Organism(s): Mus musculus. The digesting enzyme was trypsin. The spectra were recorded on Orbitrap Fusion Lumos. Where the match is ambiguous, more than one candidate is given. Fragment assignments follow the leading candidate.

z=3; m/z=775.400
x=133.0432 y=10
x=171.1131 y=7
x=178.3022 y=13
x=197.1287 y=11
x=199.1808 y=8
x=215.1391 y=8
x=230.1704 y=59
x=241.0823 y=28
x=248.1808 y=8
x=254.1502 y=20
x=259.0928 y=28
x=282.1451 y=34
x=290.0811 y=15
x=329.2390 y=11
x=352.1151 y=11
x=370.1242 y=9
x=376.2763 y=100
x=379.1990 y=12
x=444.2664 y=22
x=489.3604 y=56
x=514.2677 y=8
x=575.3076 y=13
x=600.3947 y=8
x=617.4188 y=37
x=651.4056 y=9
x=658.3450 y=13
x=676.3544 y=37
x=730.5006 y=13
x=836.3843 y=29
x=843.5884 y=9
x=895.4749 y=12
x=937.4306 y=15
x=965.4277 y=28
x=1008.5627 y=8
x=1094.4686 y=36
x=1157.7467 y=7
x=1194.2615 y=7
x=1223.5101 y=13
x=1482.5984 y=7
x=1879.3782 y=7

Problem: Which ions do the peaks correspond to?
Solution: y1+ +K[+229.1629] (376.2763), y2+ +L (489.3604), y3+ +Q (617.4188), y4+ +L (730.5006), y5+ +L (843.5884), b1+ +[+229.1629]-V (329.2390), b2+ +D (444.2664), b3+ +M (575.3076), b4+ +T (676.3544), b5+ +C[+57.0215] (836.3843), b6+ +E (965.4277), b7+ +E (1094.4686), b8+ +E (1223.5101), y3-NH3+ (600.3947), b4-H2O+ (658.3450), a6+ (937.4306), internal EE-H2O (241.0823), internal EE (259.0928), internal C[+57.0215]E (290.0811), imm C(cam) (133.0432), intact tag (230.1704)

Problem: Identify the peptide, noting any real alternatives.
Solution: [+229.1629]-VDMTC[+57.0215]EEEEELLQLK[+229.1629] - 99%

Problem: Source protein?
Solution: Peptidyl-prolyl cis-trans isomerase FKBP8 (Fkbp8, O35465), residues 247 to 261.

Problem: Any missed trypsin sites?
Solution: Zero missed sites.

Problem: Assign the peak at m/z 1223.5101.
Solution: The ion observed at m/z 1223.5101 is b8+. It represents the first 8 residues (VDMTCEEE), charge 1+.